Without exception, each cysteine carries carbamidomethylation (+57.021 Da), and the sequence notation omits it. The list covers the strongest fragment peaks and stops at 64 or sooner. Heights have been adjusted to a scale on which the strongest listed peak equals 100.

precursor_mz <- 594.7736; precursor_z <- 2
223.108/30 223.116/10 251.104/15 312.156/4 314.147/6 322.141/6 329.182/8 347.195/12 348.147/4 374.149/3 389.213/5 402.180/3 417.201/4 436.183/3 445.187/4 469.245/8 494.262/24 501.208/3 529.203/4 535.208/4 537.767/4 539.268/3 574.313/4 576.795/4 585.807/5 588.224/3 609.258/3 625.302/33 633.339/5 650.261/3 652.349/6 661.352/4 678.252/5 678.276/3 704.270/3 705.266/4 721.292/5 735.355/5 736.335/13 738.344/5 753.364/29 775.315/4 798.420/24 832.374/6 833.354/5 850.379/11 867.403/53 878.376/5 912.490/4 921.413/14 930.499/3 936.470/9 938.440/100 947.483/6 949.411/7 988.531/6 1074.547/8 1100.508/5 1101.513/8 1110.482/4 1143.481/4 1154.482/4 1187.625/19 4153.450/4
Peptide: SYANQMFEAK
Certainty: 0.99
Mods: none
Formula: C52H77N13O17S
Bond coverage: 7 of 9
Order not shown by the fragments: E8-K10
Peak identities: 223.108 [a2], 251.104 [b2], 314.147 [ANQ internal], 322.141 [b3], 329.182 [y3-H2O], 347.195 [y3], 374.149 [NQM internal], 436.183 [b4], 445.187 [ANQM internal], 494.262 [y4], 625.302 [y5], 678.252 [b6-NH3], 735.355 [y6-H2O], 736.335 [y6-NH3], 753.364 [y6], 850.379 [y7-NH3], 867.403 [y7], 921.413 [y8-NH3], 938.440 [y8], 1101.513 [y9]

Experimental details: Source species: Adineta vaga. Recorded for this sample: material: whole animal soluble protein extract. For digestion, trypsin was used. Acquisition was done on timsTOF Pro.